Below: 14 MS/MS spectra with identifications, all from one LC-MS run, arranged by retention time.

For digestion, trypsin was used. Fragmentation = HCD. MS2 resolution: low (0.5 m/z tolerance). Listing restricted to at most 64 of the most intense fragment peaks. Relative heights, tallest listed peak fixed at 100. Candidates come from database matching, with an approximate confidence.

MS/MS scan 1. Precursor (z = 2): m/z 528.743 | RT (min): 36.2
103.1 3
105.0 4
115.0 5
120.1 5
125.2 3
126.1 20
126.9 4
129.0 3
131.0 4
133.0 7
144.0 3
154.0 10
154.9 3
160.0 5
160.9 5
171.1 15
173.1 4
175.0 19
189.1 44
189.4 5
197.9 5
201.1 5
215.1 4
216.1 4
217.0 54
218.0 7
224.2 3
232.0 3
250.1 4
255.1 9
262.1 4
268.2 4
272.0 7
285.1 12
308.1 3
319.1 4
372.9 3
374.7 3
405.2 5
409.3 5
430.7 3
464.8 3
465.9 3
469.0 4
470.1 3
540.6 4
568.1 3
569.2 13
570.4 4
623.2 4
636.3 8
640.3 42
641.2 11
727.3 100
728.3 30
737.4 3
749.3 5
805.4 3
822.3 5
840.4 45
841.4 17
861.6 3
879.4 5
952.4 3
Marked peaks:
| m/z | ion |
|---|---|
| 175.0 | y1+ +R |
| 262.1 | y2+ +S |
| 409.3 | y3+ +F |
| 569.2 | y4+ +C(+57.02) |
| 285.1 | y4++ |
| 640.3 | y5+ +A |
| 727.3 | y6+ +S |
| 840.4 | y7+ +L |
| 217.0 | b2+ +SE |
| 623.2 | y5-NH3+ |
| 822.3 | y7-H2O+ |
| 952.4 | y8-NH3+ |
| 189.1 | a2+ |
| 120.1 | Imm-F |
| 570.4 | y4+ 13C |
| 641.2 | y5+ 13C |
| 728.3 | y6+ 13C |
| 841.4 | y7+ 13C |
Best candidate: SELSAC(+57.02)FSR
Confidence: secure
Calculated mass: 1055.4706 Da

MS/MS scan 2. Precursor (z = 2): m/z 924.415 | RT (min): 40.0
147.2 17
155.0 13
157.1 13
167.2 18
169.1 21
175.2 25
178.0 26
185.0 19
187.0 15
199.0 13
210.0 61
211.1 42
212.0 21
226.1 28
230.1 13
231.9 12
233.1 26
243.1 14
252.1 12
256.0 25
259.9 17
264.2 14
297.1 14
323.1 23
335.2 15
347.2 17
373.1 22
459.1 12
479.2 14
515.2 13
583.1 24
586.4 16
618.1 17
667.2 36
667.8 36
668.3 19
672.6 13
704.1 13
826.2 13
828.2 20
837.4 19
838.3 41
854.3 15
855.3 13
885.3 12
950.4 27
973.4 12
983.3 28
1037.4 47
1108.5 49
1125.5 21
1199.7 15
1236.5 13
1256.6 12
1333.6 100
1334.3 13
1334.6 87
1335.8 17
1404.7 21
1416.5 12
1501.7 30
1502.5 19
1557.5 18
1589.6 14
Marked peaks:
| m/z | ion |
|---|---|
| 175.2 | y1+ +R |
| 335.2 | y2+ +C(+57.02) |
| 837.4 | y6+ |
| 950.4 | y7+ +I |
| 1037.4 | y8+ +S |
| 1108.5 | y9+ +A |
| 1236.5 | y10+ +Q |
| 1333.6 | y11+ +P |
| 667.2 | y11++ |
| 1404.7 | y12+ +A |
| 1501.7 | y13+ +P |
| 347.2 | b3+ +VC(+57.02)S |
| 515.2 | b5+ +PA |
| 157.1 | y1-H2O+ |
| 1502.5 | y13+ 13C |
Best candidate: VC(+57.02)SPAPQASIC(+57.02)VNEC(+57.02)R
Confidence: secure
Calculated mass: 1846.8124 Da

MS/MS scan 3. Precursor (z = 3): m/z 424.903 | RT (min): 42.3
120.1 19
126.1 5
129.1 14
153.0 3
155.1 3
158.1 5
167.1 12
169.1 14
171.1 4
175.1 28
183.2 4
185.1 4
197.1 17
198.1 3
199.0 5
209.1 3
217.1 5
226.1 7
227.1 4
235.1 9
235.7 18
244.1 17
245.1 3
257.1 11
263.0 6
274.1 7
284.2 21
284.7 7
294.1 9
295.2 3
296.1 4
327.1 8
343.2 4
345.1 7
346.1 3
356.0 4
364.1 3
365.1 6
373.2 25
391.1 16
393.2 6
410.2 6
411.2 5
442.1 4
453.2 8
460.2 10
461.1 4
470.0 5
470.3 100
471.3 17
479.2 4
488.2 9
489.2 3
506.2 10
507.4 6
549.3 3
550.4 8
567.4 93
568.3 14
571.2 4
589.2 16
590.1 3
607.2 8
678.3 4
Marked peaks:
| m/z | ion |
|---|---|
| 175.1 | y1+ +R |
| 274.1 | y2+ +V |
| 373.2 | y3+ +V |
| 470.3 | y4+ +P |
| 235.7 | y4++ |
| 567.4 | y5+ +P |
| 284.2 | y5++ |
| 244.1 | b2+ +KD |
| 391.1 | b3+ +F |
| 506.2 | b4+ +D |
| 607.2 | b5+ +T |
| 257.1 | y2-NH3+ |
| 226.1 | b2-H2O+ |
| 488.2 | b4-H2O+ |
| 120.1 | Imm-F |
| 471.3 | y4+ 13C |
| 568.3 | y5+ 13C |
Best candidate: KDFDTVPPVVR
Confidence: secure
Calculated mass: 1271.6874 Da

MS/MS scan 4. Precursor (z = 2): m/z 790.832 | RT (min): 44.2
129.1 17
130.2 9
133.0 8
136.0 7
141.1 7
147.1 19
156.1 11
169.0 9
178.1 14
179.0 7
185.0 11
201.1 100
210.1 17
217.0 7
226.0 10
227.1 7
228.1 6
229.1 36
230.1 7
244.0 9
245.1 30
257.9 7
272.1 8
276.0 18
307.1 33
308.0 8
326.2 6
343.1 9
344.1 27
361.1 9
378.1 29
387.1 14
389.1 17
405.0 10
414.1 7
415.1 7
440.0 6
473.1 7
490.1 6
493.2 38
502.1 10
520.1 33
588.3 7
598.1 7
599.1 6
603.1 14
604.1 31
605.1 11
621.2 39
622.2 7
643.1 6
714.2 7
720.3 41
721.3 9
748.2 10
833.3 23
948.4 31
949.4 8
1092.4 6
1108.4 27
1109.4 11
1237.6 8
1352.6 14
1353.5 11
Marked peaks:
| m/z | ion |
|---|---|
| 147.1 | y1+ +K |
| 307.1 | y2+ +C(+57.02) |
| 378.1 | y3+ +A |
| 493.2 | y4+ +D |
| 621.2 | y5+ +Q |
| 720.3 | y6+ +V |
| 833.3 | y7+ +I |
| 948.4 | y8+ +D |
| 1108.4 | y9+ +C(+57.02) |
| 1237.6 | y10+ +E |
| 1352.6 | y11+ +D |
| 229.1 | b2+ +DI |
| 344.1 | b3+ +D |
| 473.1 | b4+ +E |
| 748.2 | b6+ +C(+57.02)D |
| 129.1 | y1-H2O+ |
| 361.1 | y3-NH3+ |
| 603.1 | y5-H2O+ |
| 326.2 | b3-H2O+ |
| 201.1 | a2+ |
| 622.2 | y5+ 13C |
| 721.3 | y6+ 13C |
| 949.4 | y8+ 13C |
| 1109.4 | y9+ 13C |
| 1353.5 | y11+ 13C |
Best candidate: DIDEC(+57.02)DIVQDAC(+57.02)K
Confidence: secure
Calculated mass: 1579.6494 Da

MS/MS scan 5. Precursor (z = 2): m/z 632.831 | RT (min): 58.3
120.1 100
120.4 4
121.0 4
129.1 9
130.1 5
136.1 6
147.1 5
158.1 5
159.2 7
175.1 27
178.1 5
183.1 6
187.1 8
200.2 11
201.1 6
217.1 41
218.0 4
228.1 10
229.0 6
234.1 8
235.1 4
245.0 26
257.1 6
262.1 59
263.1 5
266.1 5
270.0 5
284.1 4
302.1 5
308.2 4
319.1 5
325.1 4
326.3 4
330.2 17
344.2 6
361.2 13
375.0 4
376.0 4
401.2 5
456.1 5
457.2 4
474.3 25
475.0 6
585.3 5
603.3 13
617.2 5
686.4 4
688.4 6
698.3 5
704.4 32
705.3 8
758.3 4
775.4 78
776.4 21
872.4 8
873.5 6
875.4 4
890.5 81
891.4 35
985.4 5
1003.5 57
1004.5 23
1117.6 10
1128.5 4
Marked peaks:
| m/z | ion |
|---|---|
| 175.1 | y1+ +R |
| 361.2 | y3+ +SV |
| 474.3 | y4+ +L |
| 603.3 | y5+ +E |
| 704.4 | y6+ +T |
| 775.4 | y7+ +A |
| 890.5 | y8+ +D |
| 1003.5 | y9+ +L |
| 1117.6 | y10+ +N |
| 262.1 | b2+ +FN |
| 375.0 | b3+ +L |
| 158.1 | y1-NH3+ |
| 257.1 | y2-NH3+ |
| 344.2 | y3-NH3+ |
| 585.3 | y5-H2O+ |
| 686.4 | y6-H2O+ |
| 872.4 | y8-H2O+ |
| 985.4 | y9-H2O+ |
| 245.0 | b2-NH3+ |
| 234.1 | a2+ |
| 705.3 | y6+ 13C |
| 776.4 | y7+ 13C |
| 891.4 | y8+ 13C |
| 1004.5 | y9+ 13C |
Best candidate: FNLDATELSVR
Confidence: secure
Calculated mass: 1263.6459 Da

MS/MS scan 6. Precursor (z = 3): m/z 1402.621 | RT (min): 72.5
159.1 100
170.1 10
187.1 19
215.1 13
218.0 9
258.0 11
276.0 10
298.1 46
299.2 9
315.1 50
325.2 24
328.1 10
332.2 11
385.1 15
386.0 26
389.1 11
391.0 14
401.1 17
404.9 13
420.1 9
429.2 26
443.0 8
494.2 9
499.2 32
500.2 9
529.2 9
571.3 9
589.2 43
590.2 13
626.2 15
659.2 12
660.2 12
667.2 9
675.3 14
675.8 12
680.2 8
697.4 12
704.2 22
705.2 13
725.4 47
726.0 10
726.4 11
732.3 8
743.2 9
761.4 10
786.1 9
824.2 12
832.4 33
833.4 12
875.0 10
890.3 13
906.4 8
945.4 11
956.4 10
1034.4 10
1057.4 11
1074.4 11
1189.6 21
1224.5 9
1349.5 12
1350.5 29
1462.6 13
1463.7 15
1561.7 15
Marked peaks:
| m/z | ion |
|---|---|
| 218.0 | y2+ +AK |
| 332.2 | y3+ +N |
| 429.2 | y4+ +P |
| 589.2 | y5+ +C(+57.02) |
| 704.2 | y6+ +D |
| 832.4 | y7+ +K |
| 945.4 | y8+ +L |
| 1074.4 | y9+ +E |
| 1189.6 | y10+ +D |
| 1349.5 | y11+ +C(+57.02) |
| 675.3 | y11++ |
| 1462.6 | y12+ +I |
| 1561.7 | y13+ +V |
| 215.1 | b2+ +DV |
| 401.1 | b3+ +W |
| 529.2 | b4+ +K |
| 626.2 | b5+ +P |
| 725.4 | b6+ +V |
| 315.1 | y3-NH3+ |
| 571.3 | y5-H2O+ |
| 187.1 | a2+ |
| 697.4 | a6+ |
| 159.1 | Imm-W |
| 590.2 | y5+ 13C |
| 705.2 | y6+ 13C |
| 833.4 | y7+ 13C |
Best candidate: DVWKPVPC(+57.02)QIC(+57.02)VC(+57.02)DNGNVLC(+57.02)DDVIC(+57.02)DELKDC(+57.02)PNAK
Confidence: secure
Calculated mass: 4204.8455 Da

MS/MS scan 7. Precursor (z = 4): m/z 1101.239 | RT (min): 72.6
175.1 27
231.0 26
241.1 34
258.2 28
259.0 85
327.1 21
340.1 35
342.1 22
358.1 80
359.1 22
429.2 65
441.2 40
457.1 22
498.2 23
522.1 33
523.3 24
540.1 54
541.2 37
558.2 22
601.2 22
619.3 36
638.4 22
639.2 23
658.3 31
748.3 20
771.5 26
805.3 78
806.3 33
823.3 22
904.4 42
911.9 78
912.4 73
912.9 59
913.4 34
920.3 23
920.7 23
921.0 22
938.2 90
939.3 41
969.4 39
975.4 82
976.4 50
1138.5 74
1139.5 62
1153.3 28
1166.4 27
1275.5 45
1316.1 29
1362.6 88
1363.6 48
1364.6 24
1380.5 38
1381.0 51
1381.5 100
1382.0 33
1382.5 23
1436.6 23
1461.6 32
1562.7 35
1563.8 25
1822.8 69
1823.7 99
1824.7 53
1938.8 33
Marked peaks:
| m/z | ion |
|---|---|
| 175.1 | y1+ +R |
| 619.3 | y4+ +EWE |
| 748.3 | y5+ +E |
| 805.3 | y6+ +G |
| 904.4 | y7+ +V |
| 975.4 | y8+ +A |
| 1138.5 | y9+ +Y |
| 1275.5 | y10+ +H |
| 638.4 | y10++ |
| 1362.6 | y11+ +S |
| 1461.6 | y12+ +V |
| 1562.7 | y13+ +T |
| 1822.8 | y15+ +PY |
| 911.9 | y15++ |
| 1166.4 | y19++ |
| 1381.0 | y23++ |
| 920.7 | y23+++ |
| 1316.1 | y35+++ |
| 259.0 | b2+ +EE |
| 358.1 | b3+ +V |
| 457.1 | b4+ +V |
| 558.2 | b5+ +T |
| 601.2 | y4-H2O+ |
| 241.1 | b2-H2O+ |
| 340.1 | b3-H2O+ |
| 639.2 | b6-H2O+ |
| 231.0 | a2+ |
| 969.4 | b19-H2O++ or y16++ |
| 359.1 | b3+ 13C |
| 806.3 | y6+ 13C |
| 976.4 | y8+ 13C |
| 1139.5 | y9+ 13C |
| 1363.6 | y11+ 13C |
| 1563.8 | y13+ 13C |
Best candidate: EEVVTVGNSVDQGLSQPTDDSC(+57.02)FDPYTVSHYAVGEEWER
Confidence: secure
Calculated mass: 4400.9292 Da

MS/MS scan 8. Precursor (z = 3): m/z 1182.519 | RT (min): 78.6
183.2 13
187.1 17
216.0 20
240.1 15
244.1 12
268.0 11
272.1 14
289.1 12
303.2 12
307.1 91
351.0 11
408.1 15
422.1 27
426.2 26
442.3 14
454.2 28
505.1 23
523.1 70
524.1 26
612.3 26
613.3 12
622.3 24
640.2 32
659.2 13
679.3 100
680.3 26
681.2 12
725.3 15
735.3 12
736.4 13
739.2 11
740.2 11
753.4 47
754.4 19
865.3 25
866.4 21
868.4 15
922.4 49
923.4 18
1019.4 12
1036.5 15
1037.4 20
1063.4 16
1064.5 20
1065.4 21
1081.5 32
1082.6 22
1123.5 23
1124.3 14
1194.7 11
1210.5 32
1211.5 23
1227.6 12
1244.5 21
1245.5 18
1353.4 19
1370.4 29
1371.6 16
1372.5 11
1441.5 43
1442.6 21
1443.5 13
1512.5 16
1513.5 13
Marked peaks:
| m/z | ion |
|---|---|
| 307.1 | y2+ +C(+57.02)K |
| 422.1 | y3+ +D |
| 523.1 | y4+ +T |
| 622.3 | y5+ +V |
| 679.3 | y6+ +G |
| 865.3 | y7+ +W |
| 922.4 | y8+ +G |
| 1036.5 | y9+ +N |
| 1123.5 | y10+ +S |
| 1210.5 | y11+ +S |
| 1370.4 | y12+ +C(+57.02) |
| 1441.5 | y13+ +A |
| 1512.5 | y14+ +A |
| 187.1 | b2+ +GE |
| 244.1 | b3+ +G |
| 454.2 | b5+ +PI |
| 640.2 | b6+ +W |
| 753.4 | b7+ +L |
| 868.4 | b8+ +D |
| 1081.5 | b10+ +NV |
| 1244.5 | b11+ +Y |
| 289.1 | y2-H2O+ |
| 1353.4 | y12-NH3+ |
| 735.3 | b7-H2O+ |
| 1063.4 | b10-H2O+ |
| 1064.5 | b10-NH3+ |
| 1227.6 | b11-NH3+ |
| 216.0 | a3+ |
| 426.2 | a5+ |
| 612.3 | a6+ |
| 725.3 | a7+ |
| 524.1 | y4+ 13C |
| 680.3 | y6+ 13C |
| 754.4 | b7+ 13C |
| 923.4 | y8+ 13C |
| 1082.6 | b10+ 13C |
| 1124.3 | y10+ 13C |
| 1211.5 | y11+ 13C |
| 1245.5 | b11+ 13C |
| 1371.6 | y12+ 13C |
| 1442.6 | y13+ 13C |
| 1513.5 | y14+ 13C |
Best candidate: GEGPIWLDNVYC(+57.02)TGGEATLAAC(+57.02)SSNGWGVTDC(+57.02)K
Confidence: secure
Calculated mass: 3544.5334 Da

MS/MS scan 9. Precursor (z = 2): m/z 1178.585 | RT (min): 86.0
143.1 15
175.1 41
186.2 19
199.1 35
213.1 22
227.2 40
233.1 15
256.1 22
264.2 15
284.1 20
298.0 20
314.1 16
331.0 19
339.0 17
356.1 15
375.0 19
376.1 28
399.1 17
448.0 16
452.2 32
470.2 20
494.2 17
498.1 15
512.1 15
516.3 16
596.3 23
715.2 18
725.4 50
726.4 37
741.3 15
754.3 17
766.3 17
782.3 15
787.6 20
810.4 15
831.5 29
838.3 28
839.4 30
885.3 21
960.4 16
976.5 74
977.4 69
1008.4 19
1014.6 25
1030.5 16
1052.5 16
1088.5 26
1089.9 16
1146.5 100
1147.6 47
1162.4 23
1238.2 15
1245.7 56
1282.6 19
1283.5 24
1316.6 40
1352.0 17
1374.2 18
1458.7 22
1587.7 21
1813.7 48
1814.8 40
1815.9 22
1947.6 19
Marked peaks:
| m/z | ion |
|---|---|
| 175.1 | y1+ +R |
| 831.5 | y7+ |
| 960.4 | y8+ +E |
| 1146.5 | y9+ +W |
| 1245.7 | y10+ +V |
| 1316.6 | y11+ +A |
| 1458.7 | y13+ +AA |
| 1587.7 | y14+ +E |
| 1813.7 | y16+ +PE |
| 213.1 | b2+ +VL |
| 1147.6 | y9+ 13C |
| 1814.8 | y16+ 13C |
Best candidate: VLLGC(+57.02)PEEAAAVWESLQQEAR
Confidence: secure
Calculated mass: 2355.1529 Da

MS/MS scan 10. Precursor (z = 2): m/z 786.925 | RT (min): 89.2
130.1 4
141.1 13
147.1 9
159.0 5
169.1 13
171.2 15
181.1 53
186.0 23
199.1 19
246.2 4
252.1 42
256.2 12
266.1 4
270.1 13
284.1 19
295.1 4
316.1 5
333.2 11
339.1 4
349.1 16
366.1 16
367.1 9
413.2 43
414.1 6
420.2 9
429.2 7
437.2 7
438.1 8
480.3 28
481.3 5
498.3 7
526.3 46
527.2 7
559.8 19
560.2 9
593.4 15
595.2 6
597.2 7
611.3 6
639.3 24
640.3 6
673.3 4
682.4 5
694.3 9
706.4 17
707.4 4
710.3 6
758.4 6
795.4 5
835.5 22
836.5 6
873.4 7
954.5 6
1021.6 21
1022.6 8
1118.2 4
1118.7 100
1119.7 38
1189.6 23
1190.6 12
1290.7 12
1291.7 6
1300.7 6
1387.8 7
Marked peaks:
| m/z | ion |
|---|---|
| 147.1 | y1+ +K |
| 246.2 | y2+ +V |
| 333.2 | y3+ +S |
| 480.3 | y4+ +F |
| 593.4 | y5+ +I |
| 706.4 | y6+ +L |
| 835.5 | y7+ +E |
| 1021.6 | y8+ +W |
| 1118.7 | y9+ +P |
| 559.8 | y9++ |
| 1189.6 | y10+ +A |
| 595.2 | y10++ |
| 1290.7 | y11+ +T |
| 1387.8 | y12+ +P |
| 694.3 | y12++ |
| 186.0 | b2+ +AN |
| 130.1 | y1-NH3+ |
| 316.1 | y3-NH3+ |
| 169.1 | b2-NH3+ |
| 266.1 | b3-NH3+ |
| 366.1 | b4-H2O+ |
| 437.2 | b5-H2O+ |
| 438.1 | b5-NH3+ |
| 710.3 | a7+ |
| 159.0 | Imm-W |
| 481.3 | y4+ 13C |
| 707.4 | y6+ 13C |
| 836.5 | y7+ 13C |
| 1022.6 | y8+ 13C |
| 1119.7 | y9+ 13C |
| 1190.6 | y10+ 13C |
| 1291.7 | y11+ 13C |
Best candidate: ANPTAPWELIFSVK
Confidence: secure
Calculated mass: 1571.8348 Da

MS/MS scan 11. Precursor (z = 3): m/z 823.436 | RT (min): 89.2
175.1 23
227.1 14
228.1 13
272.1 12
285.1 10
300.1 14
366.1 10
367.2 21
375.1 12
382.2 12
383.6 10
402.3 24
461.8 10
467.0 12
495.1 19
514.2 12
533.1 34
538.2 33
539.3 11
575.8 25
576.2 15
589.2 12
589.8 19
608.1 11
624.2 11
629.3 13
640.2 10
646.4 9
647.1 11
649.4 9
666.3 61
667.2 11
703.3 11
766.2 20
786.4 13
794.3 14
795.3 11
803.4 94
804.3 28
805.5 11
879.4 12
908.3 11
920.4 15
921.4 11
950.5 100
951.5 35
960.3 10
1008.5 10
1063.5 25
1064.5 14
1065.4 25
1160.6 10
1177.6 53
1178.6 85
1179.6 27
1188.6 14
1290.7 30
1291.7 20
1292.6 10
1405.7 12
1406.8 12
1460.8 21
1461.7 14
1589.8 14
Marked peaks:
| m/z | ion |
|---|---|
| 175.1 | y1+ +R |
| 375.1 | y3+ +SI |
| 538.2 | y4+ +Y |
| 666.3 | y5+ +Q |
| 803.4 | y6+ +H |
| 402.3 | y6++ |
| 950.5 | y7+ +F |
| 1063.5 | y8+ +I |
| 1177.6 | y9+ +N |
| 1290.7 | y10+ +I |
| 1460.8 | y12+ +GI |
| 1589.8 | y13+ +E |
| 920.4 | y15++ +HL |
| 272.1 | b2+ +(+42.01)-TK |
| 514.2 | b4+ +LE |
| 629.3 | b5+ +D |
| 766.2 | b6+ +H |
| 879.4 | b7+ +L |
| 1008.5 | b8+ +E |
| 1065.4 | b9+ +G |
| 533.1 | b9++ |
| 1178.6 | b10+ +I |
| 589.8 | b10++ |
| 1405.7 | b12+ +IN |
| 703.3 | b12++ |
| 367.2 | b3-H2O+ |
| 786.4 | y6-NH3+ or y13-H2O++ |
| 1160.6 | b10-H2O+ or y9-NH3+ |
| 539.3 | y4+ 13C |
| 667.2 | y5+ 13C |
| 804.3 | y6+ 13C |
| 951.5 | y7+ 13C |
| 1064.5 | y8+ 13C |
| 1179.6 | b10+ 13C |
| 1406.8 | b12+ 13C |
| 1461.7 | y12+ 13C |
Best candidate: (+42.01)-TKLEDHLEGIINIFHQYSIR
Confidence: probable
Competing matches: TK(+42.01)LEDHLEGIINIFHQYSIR [outside chance]
Calculated mass: 2467.2860 Da

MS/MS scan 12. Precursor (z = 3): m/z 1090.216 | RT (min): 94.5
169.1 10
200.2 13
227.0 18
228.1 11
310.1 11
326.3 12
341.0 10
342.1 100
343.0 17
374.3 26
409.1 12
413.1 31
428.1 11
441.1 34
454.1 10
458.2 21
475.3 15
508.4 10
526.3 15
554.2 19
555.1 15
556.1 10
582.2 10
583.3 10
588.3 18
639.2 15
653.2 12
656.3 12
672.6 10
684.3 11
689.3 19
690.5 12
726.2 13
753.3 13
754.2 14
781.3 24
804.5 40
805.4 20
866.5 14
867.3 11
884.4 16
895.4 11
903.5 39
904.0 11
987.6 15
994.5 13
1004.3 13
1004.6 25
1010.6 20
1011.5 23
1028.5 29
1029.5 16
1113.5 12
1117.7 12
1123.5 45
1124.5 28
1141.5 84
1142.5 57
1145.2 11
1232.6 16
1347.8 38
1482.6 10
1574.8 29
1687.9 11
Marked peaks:
| m/z | ion |
|---|---|
| 374.3 | y3+ +NLK |
| 475.3 | y4+ +T |
| 588.3 | y5+ +L |
| 689.3 | y6+ +T |
| 804.5 | y7+ +D |
| 903.5 | y8+ +V |
| 1004.6 | y9+ +T |
| 1117.7 | y10+ +L |
| 1232.6 | y11+ +D |
| 1347.8 | y12+ +D |
| 1574.8 | y14+ +NL |
| 1687.9 | y15+ +L |
| 454.1 | b4+ |
| 583.3 | b5+ +E |
| 1028.5 | b9+ |
| 1141.5 | b10+ +I |
| 684.3 | b12++ +PE |
| 1482.6 | b13+ +D |
| 458.2 | y4-NH3+ |
| 987.6 | y9-NH3+ |
| 1011.5 | b9-NH3+ |
| 1123.5 | b10-H2O+ |
| 1113.5 | a10+ |
| 805.4 | y7+ 13C |
| 1029.5 | b9+ 13C |
| 1124.5 | b10-H2O+ 13C |
| 1142.5 | b10+ 13C |
Best candidate: KEPVENDESIPEDVLNLDDLTVDTLTNLK
Confidence: secure
Calculated mass: 3267.6246 Da

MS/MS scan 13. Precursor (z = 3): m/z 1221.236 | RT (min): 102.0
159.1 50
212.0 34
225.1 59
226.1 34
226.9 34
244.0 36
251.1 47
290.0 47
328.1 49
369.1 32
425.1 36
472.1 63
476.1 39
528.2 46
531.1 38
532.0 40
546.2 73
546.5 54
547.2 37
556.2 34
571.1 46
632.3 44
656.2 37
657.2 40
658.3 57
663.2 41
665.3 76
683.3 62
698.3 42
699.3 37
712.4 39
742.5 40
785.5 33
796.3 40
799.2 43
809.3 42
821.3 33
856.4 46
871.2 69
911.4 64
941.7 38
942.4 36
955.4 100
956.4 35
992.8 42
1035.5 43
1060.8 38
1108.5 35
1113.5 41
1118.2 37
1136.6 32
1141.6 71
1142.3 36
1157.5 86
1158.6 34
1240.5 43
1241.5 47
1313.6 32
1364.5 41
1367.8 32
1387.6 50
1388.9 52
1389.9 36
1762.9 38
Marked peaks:
| m/z | ion |
|---|---|
| 546.2 | y6+ |
| 683.3 | y7+ +H |
| 796.3 | y8+ +I |
| 911.4 | y9+ +D |
| 1157.5 | y11+ +FV |
| 1387.6 | y13+ +TE |
| 1762.9 | y16+ +FDI |
| 225.1 | b2+ +SH |
| 472.1 | b4+ +C(+57.02)S |
| 698.3 | b6+ +PE |
| 799.2 | b7+ +T |
| 856.4 | b8+ +G |
| 955.4 | b9+ +V |
| 1141.6 | b10+ +W |
| 1240.5 | b11+ +V |
| 159.1 | Imm-W |
| 956.4 | b9+ 13C |
| 1158.6 | y11+ 13C |
Best candidate: SHC(+57.02)SPETGVWVTLGC(+57.02)EVFDITEFVDIHPGGTSK
Confidence: probable
Calculated mass: 3660.6865 Da

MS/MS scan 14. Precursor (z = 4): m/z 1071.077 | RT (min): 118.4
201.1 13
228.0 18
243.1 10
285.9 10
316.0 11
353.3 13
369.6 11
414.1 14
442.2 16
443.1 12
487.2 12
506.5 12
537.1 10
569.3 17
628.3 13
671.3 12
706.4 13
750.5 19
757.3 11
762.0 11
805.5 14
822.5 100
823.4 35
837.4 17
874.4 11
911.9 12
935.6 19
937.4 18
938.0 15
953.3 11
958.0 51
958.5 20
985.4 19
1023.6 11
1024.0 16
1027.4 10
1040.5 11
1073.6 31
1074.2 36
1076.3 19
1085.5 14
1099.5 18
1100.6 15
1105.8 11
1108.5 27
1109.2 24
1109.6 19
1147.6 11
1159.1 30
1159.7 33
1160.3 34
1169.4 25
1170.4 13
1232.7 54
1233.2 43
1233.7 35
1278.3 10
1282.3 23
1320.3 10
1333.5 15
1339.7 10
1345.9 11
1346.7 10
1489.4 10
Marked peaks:
| m/z | ion |
|---|---|
| 442.2 | y4+ |
| 822.5 | y8+ |
| 935.6 | y9+ +L |
| 1105.8 | y11+ +AV |
| 958.0 | y18++ |
| 1073.6 | y20++ +TE |
| 1108.5 | y21++ +A |
| 1159.7 | y22++ +T |
| 1232.7 | y23++ +F |
| 1282.3 | y24++ +V |
| 285.9 | b3+ +VAD |
| 414.1 | b4+ +Q |
| 985.4 | b9+ |
| 1169.4 | b11+ +IA |
| 805.5 | y8-NH3+ |
| 823.4 | y8+ 13C |
| 1170.4 | b11+ 13C |
Best candidate: VADQAELEEIAFDSSLVFTATEFRPAPLQAVLPGLLGPLR
Confidence: probable
Calculated mass: 4280.2733 Da